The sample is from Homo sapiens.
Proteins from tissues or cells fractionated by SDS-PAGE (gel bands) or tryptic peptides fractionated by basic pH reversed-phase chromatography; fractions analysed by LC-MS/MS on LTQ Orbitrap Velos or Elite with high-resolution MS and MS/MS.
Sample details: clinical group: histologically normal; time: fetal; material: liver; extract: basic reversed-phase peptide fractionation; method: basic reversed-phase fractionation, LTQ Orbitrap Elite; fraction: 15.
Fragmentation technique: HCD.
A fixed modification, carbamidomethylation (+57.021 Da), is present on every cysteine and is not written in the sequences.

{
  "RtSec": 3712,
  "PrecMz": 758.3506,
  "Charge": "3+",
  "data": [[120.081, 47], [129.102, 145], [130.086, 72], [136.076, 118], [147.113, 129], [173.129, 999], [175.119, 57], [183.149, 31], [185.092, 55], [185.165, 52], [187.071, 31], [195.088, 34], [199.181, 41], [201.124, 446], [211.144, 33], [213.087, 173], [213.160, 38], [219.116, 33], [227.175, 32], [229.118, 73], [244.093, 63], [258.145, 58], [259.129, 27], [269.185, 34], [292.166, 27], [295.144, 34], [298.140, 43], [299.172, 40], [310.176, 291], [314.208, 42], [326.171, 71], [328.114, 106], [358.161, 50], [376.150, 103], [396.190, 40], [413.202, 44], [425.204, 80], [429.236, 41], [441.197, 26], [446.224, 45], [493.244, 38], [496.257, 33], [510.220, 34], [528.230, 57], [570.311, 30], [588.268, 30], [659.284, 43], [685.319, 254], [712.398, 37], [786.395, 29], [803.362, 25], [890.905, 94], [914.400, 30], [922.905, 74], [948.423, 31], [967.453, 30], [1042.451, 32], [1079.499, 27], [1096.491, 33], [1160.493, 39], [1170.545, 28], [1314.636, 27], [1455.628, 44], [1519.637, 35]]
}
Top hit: SLLDPDLSDM[Oxidation]KNNEPYDYK (high)
Mass error: +4.1 ppm
Intensity explained: 76%
Bond coverage: 11 of 18
Taxon: Homo sapiens
Ions assigned:
173.13 → a2
201.12 → b2
310.18 → y2
685.32 → y5
213.09 → int. DP
129.10 → y1-H2O
147.11 → y1
136.08 → Y immonium
328.11 → int. DPD
376.15 → int. PYD
890.91 → y15-CH4SO^2
425.20 → y3
922.91 → y15^2
229.12 → int. LD
130.09 → y1-NH3
326.17 → int. LDP
244.09 → int. NE
528.23 → int. PDLSD
185.09 → int. DP-CO
413.20 → int. PDLS
314.21 → b3
199.18 → int. LL-CO
429.24 → b4
1519.64 → y12
227.18 → int. LL
1042.45 → y8
914.40 → y15-NH3^2
588.27 → y4
1170.55 → y9
292.17 → y2-H2O
441.20 → int. LDPD